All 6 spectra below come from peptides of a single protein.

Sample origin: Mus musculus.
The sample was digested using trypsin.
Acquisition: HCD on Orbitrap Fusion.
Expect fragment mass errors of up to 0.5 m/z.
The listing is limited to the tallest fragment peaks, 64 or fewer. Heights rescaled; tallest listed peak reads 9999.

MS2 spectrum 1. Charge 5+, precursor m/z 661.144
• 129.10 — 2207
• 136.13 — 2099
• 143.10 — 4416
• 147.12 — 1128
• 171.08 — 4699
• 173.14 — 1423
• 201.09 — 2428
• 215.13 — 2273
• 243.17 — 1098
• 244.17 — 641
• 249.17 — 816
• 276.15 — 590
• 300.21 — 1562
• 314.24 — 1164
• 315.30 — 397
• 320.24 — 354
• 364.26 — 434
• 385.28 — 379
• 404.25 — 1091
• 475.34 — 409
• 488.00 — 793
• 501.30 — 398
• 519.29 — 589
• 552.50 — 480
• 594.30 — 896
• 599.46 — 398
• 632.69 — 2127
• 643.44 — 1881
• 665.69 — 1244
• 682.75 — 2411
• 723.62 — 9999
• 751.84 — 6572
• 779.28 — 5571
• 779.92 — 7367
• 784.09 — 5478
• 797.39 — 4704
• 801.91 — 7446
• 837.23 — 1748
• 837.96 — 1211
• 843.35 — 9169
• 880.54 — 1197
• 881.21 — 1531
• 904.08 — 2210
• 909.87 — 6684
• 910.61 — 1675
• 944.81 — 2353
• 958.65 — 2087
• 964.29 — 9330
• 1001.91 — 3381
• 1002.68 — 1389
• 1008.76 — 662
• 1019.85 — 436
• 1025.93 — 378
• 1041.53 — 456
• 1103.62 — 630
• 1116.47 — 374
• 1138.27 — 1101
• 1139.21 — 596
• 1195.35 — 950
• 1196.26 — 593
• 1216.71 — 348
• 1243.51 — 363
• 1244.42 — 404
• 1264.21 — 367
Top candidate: VAELYSIHNSGDKSDIQDLLESVRLDKEK [very high]
What each peak is:
mz,ion
964.29,y25+++
843.35,y14++
909.87,y24+++
751.84,b14++
797.39,y21+++
171.08,b2
143.10,a2
1001.91,y26+++
944.81,y16++
129.10,y1-H2O
136.13,Imm-Y
300.21,b3
665.69,y11++
880.54,y23+++
147.12,y1
1138.27,y20++
404.25,y3
1195.35,y21++
488.00,y8++
1008.76,y17++
1103.62,y9
276.15,y2
519.29,y4
552.50,y9++
385.28,a4
1216.71,y10

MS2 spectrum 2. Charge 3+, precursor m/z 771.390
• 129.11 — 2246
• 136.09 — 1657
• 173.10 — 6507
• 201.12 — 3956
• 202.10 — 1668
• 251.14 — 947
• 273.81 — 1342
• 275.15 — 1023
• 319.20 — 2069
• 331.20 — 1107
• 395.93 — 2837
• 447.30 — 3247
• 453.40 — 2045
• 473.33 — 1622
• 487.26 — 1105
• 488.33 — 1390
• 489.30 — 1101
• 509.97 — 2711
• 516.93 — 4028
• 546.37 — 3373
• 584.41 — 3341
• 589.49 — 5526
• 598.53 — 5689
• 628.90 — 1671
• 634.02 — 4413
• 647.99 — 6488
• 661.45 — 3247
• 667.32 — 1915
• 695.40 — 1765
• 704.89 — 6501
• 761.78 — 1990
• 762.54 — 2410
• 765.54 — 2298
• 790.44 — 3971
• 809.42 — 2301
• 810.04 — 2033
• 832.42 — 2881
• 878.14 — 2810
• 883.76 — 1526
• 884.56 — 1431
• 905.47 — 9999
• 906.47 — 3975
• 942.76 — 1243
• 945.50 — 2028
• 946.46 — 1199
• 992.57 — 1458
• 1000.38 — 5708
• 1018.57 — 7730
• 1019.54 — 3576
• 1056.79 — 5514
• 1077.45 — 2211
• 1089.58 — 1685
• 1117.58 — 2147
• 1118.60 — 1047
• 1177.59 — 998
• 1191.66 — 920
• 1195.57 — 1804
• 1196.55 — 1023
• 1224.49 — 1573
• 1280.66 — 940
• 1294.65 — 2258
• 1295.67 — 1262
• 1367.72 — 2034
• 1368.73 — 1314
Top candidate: SLLDEHHISYVIDEDVKSGR [very high]
What each peak is:
mz,ion
905.47,y8
1018.57,y9
173.10,a2
647.99,b11++
1000.38,y17++
598.53,b10++
589.49,b10-H2O++
1056.79,y18++
516.93,b9++
906.47,y8 13C
790.44,y7
201.12,b2
1019.54,y9 13C
546.37,y5
447.30,y4
661.45,y6
832.42,b7
395.93,y7++
878.14,y15++
509.97,y9++
809.42,y14++
765.54,precursor-H2O+++
1294.65,b11
1117.58,y10
319.20,y3
453.40,y8++
1367.72,y12
945.50,b8
761.78,b13++
667.32,y17+++ or a6
1195.57,b10
695.40,b6
628.90,y16+++
136.09,Imm-Y
473.33,b8++
273.81,y5++
1368.73,y12 13C
1295.67,b11 13C
942.76,y16++
946.46,b8 13C
331.20,y6++
1118.60,y10 13C
1196.55,b10 13C
1177.59,b10-H2O
1280.66,y11

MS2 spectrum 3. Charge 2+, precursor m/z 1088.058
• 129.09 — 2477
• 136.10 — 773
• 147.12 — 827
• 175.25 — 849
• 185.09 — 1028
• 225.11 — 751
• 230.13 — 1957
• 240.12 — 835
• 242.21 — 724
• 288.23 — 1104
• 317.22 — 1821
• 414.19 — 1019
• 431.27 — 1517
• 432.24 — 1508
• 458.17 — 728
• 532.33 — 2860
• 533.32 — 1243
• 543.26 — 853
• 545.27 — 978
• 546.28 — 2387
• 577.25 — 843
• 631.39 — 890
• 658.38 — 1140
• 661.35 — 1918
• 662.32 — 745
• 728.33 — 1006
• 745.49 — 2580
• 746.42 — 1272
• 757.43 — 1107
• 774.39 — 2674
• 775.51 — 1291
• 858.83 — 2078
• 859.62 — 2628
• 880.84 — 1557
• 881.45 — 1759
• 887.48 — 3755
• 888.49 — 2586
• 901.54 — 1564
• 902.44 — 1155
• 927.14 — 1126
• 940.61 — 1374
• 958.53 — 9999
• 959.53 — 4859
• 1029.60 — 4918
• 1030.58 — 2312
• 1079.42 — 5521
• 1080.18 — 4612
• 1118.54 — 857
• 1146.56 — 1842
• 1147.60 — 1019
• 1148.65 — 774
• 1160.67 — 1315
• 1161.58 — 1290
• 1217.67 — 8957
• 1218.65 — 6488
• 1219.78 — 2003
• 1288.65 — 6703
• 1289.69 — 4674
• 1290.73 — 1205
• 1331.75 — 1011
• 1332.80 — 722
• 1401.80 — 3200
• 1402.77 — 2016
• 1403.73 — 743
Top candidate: TKSNDDLLAGMAGGVNVTNGIK [very high]
What each peak is:
mz,ion
958.53,y10 or b9
1217.67,y13
1288.65,y14
1218.65,y13 13C
1079.42,precursor-H2O++
1029.60,y11
1289.69,y14 13C
887.48,b8
1401.80,y15
532.33,y5
774.39,b7
888.49,b8 13C
745.49,y7
129.09,y1-H2O
546.28,b5
1030.58,y11 13C
1402.77,y15 13C
230.13,b2
661.35,b6
1146.56,b11
317.22,b3 or y3
901.54,y9
431.27,b4 or y4
940.61,y10-H2O or b9-H2O
1160.67,y12
775.51,b7 13C
533.32,y5 13C
902.44,y9 13C
757.43,b7-NH3
1147.60,b11 13C
414.19,b4-NH3
1331.75,b14
728.33,y7-NH3
631.39,y6
1118.54,a11
147.12,y1
662.32,b6 13C
242.21,y2-H2O
1332.80,b14 13C

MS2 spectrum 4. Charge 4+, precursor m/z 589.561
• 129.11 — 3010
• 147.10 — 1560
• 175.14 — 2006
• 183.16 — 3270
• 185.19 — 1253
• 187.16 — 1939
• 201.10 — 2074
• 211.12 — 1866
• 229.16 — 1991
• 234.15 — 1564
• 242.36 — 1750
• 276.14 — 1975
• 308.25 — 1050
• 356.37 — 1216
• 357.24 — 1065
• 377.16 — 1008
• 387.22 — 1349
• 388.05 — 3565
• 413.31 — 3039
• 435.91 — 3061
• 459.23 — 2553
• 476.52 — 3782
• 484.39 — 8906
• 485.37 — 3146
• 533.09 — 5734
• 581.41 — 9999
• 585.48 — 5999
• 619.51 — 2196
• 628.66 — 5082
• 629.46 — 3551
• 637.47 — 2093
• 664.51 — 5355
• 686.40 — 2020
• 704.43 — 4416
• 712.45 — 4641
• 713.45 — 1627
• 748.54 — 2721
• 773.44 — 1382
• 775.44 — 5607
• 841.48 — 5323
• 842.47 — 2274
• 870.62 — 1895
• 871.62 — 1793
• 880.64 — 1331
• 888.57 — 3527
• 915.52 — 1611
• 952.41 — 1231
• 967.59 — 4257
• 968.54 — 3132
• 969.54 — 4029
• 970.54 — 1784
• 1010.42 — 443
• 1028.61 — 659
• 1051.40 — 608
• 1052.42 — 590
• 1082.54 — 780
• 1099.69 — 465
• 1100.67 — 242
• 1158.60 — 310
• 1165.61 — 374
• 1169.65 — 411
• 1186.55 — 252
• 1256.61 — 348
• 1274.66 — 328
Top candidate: LDKEKAETLASSLQEDLAHTR [very high]
What each peak is:
mz,ion
581.41,y16+++
484.39,y4
664.51,y12++
841.48,y7
628.66,y11++ or b12-H2O++
712.45,y6
969.54,y8
485.37,y4 13C
413.31,y3
842.47,y7 13C
637.47,b12++
201.10,a2
175.14,y1
229.16,b2
276.14,y2
211.12,b2-H2O
970.54,y8 13C
713.45,y6 13C
915.52,b8
952.41,y8-NH3
1082.54,y9
1028.61,b9
1099.69,b10
1169.65,y10
1256.61,y11
1186.55,b11
1100.67,b10 13C

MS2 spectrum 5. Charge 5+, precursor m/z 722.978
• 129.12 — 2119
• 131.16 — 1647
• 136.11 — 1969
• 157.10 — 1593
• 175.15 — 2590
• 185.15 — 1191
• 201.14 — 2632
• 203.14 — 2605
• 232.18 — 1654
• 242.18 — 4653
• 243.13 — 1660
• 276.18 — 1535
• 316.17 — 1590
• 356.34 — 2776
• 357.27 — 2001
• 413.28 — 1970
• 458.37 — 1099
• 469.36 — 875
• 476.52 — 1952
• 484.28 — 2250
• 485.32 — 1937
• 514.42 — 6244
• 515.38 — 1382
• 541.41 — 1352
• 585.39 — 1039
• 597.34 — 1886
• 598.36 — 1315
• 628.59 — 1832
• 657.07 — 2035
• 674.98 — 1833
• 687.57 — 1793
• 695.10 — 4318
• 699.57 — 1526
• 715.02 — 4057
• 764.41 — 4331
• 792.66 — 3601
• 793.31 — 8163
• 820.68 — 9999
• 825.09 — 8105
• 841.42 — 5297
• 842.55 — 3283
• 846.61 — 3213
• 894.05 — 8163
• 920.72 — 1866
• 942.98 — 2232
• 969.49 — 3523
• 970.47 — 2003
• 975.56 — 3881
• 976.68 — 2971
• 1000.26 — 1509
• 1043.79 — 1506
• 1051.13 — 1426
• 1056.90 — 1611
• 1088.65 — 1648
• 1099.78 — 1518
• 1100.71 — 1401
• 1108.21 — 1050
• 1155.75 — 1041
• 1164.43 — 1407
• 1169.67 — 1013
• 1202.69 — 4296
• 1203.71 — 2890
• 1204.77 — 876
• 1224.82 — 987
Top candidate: SDIQDLLESVRLDKEKAETLASSLQEDLAHTR [very high]
What each peak is:
mz,ion
841.42,y7
969.49,y8
842.55,y7 13C
203.14,b2
175.15,y1
484.28,y4
942.98,y25+++
970.47,y8 13C
413.28,y3
597.34,y5
1056.90,y28+++
157.10,y1-H2O
316.17,b3
276.18,y2
1000.26,y18++
185.15,b2-H2O
585.39,y10++

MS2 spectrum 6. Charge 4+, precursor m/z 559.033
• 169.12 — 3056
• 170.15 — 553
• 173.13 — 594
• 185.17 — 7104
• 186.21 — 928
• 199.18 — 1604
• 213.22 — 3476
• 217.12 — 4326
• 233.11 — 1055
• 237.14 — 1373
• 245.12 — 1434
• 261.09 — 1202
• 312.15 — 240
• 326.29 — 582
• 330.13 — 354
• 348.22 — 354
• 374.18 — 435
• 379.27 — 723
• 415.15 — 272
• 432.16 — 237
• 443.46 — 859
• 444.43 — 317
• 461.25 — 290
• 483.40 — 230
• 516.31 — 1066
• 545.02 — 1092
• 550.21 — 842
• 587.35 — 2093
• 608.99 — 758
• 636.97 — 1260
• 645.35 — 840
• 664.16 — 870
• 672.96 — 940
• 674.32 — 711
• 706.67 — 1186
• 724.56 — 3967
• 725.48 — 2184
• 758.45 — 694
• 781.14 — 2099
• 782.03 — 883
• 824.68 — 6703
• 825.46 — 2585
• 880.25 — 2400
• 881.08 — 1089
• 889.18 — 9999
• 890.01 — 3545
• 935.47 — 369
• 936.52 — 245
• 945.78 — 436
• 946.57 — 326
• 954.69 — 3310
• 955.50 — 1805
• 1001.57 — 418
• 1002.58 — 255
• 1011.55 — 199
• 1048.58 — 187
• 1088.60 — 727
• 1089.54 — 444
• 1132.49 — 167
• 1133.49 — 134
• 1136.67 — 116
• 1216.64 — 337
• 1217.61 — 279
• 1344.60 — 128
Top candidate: VILMESLCQQSDKLEHFGR [very high]
What each peak is:
mz,ion
889.18,y15++
185.17,a2
824.68,y14++
724.56,y12++
213.22,b2
954.69,y16++
781.14,y13++
636.97,y16+++
545.02,y9++
516.31,y4
672.96,y11++
550.21,y14+++
645.35,y5
608.99,y10++
1088.60,y9
379.27,y3
758.45,y6
326.29,b3
1089.54,y9 13C
1216.64,y10
1217.61,y10 13C
483.40,y12+++
1344.60,y11

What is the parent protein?
Cytospin-A (Specc1l, Q2KN98).

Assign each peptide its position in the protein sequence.
TKSNDDLLAGMAGGVNVTNGIK (52-73), VILMESLCQQSDKLEHFGR (444-462), SLLDEHHISYVIDEDVKSGR (469-488), VAELYSIHNSGDKSDIQDLLESVRLDKEK (591-619), SDIQDLLESVRLDKEKAETLASSLQEDLAHTR (604-635), LDKEKAETLASSLQEDLAHTR (615-635).

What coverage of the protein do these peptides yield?
9%, that is 106 of 1118 residues.